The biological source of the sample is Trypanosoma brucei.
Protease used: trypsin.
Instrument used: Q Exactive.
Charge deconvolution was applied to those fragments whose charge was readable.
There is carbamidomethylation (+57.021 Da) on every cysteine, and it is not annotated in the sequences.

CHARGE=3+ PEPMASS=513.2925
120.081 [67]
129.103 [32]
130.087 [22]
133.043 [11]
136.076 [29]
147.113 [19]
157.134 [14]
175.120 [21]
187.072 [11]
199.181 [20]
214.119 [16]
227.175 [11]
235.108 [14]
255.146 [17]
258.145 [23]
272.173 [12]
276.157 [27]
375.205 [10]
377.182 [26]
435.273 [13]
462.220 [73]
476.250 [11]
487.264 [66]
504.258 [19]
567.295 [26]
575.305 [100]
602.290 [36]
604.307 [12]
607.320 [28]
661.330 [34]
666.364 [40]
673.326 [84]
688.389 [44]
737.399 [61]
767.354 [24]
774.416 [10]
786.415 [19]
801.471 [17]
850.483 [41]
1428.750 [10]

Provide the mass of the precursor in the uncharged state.
First m/z − 1.00728, then × 3: 1536.856 Da.

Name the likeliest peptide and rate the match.
KYAFGVALIIGEEK (confidence 99%)

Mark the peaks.
immonium F	120.081
y1-H2O	129.103
y1-NH3	130.087
immonium Y	136.076
y1	147.113
int. GE	187.072
int. LI-CO	199.181
int. LI	227.175
int. YA	235.108
y2-H2O	258.145
y2	276.157
int. AFGV	375.205
y4	462.220
b5	567.295
y5	575.305
b6	666.364
y6	688.389
b7	737.399
y7	801.471
b8	850.483

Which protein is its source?
Elongation factor 1 gamma, putative (Tb11.01.4750, Q382L7), residues 454 to 467 (not unique: other genes encoding it, 1).

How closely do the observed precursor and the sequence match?
Since the calculated m/z is 513.2923, the error works out to +0.3 ppm.

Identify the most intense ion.
mz=575.305; ion=y5; description=the last 5 residues (IGEEK), charge 1+